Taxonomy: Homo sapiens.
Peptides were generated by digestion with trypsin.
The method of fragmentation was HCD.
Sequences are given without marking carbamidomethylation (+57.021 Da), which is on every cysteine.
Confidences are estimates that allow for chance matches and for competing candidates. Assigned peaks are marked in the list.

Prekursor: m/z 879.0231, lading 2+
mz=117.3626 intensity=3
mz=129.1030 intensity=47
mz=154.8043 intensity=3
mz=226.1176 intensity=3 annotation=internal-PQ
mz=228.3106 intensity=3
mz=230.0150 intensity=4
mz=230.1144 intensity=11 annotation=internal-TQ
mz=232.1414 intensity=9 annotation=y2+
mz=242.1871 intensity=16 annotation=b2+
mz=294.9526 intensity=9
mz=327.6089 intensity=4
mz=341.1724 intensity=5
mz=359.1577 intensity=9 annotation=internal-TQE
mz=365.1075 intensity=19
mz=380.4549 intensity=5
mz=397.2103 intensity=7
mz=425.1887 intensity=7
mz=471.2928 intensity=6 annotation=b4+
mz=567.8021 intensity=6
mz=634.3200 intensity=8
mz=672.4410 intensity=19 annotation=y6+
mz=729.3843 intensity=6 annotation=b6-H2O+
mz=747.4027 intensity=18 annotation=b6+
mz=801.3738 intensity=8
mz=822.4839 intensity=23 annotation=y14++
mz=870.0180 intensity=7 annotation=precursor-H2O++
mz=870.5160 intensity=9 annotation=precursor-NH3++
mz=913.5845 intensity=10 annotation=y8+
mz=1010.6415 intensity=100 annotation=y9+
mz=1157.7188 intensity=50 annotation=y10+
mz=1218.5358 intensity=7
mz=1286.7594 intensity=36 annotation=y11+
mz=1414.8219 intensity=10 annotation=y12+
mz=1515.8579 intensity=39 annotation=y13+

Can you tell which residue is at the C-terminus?
Arginine (R).

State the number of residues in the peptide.
It contains 15 residues.

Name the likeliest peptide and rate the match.
IKTQEFPQILTLIGR 99%